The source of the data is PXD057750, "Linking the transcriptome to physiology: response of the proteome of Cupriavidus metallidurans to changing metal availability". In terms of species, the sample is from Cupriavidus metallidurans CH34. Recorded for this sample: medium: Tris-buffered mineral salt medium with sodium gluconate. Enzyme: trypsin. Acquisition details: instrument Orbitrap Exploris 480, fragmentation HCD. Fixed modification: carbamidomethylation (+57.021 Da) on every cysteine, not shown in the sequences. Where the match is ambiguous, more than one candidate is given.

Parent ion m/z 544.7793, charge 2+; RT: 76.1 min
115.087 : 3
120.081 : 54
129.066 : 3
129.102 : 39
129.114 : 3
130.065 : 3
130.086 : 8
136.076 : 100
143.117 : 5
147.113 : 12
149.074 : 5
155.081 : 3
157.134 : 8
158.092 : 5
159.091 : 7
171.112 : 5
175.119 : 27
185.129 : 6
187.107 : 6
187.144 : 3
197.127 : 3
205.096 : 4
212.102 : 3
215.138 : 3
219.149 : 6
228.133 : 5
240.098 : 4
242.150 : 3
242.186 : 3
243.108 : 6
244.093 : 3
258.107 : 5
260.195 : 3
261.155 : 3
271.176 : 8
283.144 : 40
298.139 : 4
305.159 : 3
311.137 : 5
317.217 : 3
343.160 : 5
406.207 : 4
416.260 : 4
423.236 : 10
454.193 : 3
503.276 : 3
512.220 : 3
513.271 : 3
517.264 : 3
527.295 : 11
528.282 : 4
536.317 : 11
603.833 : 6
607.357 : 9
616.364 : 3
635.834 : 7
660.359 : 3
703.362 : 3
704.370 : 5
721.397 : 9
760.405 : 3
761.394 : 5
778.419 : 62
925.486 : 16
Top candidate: YFGNAITFR
P(correct): 0.99
Not ruled out: none in contention
Modifications: none
Monoisotopic mass: 1087.5451 Da
Mass error: -0.9 ppm
Precursor neutral mass: 1087.544 Da
Residues whose order the peaks leave open: T7-F8
Labelled peaks:
| m/z | ion |
|---|---|
| 136.076 | Y immonium |
| 778.419 | y7 |
| 120.081 | F immonium |
| 283.144 | a2 |
| 175.119 | y1 |
| 925.486 | y8 |
| 536.317 | y4 |
| 423.236 | y3 |
| 607.357 | y5 |
| 721.397 | y6 |
| 157.134 | internal-AI-CO |
| 185.129 | internal-AI |
| 243.108 | internal-GNA |
| 761.394 | y7-NH3 |
| 158.092 | y1-NH3 |
| 704.370 | y6-NH3 |
| 311.137 | b2 |
| 406.207 | y3-NH3 |
| 205.096 | internal-FG |
| 197.127 | internal-IT-H2O |
| 215.138 | internal-IT |
| 305.159 | y2-NH3 |
| 187.144 | internal-IT-CO |
| 129.114 | R immonium |
| 760.405 | y7-H2O |